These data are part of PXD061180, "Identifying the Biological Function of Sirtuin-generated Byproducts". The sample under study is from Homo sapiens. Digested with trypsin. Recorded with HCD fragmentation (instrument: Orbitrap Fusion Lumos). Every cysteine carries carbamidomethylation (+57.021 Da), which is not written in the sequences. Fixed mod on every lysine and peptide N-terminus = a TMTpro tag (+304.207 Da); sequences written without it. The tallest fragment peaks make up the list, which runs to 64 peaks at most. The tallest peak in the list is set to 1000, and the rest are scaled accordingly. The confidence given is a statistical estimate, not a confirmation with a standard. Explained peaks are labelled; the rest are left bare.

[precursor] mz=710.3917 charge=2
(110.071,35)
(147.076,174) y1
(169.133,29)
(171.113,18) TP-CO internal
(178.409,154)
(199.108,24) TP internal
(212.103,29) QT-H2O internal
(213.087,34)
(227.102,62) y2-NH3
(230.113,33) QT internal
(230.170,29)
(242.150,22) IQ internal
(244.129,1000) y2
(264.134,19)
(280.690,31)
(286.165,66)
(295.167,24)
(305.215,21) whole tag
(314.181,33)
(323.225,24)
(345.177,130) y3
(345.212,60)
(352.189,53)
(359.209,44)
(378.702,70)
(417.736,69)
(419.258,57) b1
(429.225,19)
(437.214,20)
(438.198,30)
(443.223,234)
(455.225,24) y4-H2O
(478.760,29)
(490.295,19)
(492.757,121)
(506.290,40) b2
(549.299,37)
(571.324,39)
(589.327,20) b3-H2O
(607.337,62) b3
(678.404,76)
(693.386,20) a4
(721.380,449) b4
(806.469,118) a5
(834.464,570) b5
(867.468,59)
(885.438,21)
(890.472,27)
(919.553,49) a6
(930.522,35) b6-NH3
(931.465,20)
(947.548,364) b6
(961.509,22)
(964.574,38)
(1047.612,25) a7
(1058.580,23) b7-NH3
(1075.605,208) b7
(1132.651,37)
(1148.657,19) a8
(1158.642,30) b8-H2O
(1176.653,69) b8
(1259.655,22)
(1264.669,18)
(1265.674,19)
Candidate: NSTNLIQTPQ (99%)
Mods: only the fixed ones
Molecular formula: C54[13C]7H103N15[15N]2O21
Calculated mass: 1418.7690 Da
Explained intensity: 69%
Bonds covered: 9 of 9
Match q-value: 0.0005
Protein match: Glutamine and serine-rich protein 1 (QSER1, Q2KHR3)
Taxon: Homo sapiens
Measured neutral mass: 1418.769 Da
Specificity: one end was not made by the enzyme
Order not shown by the fragments: none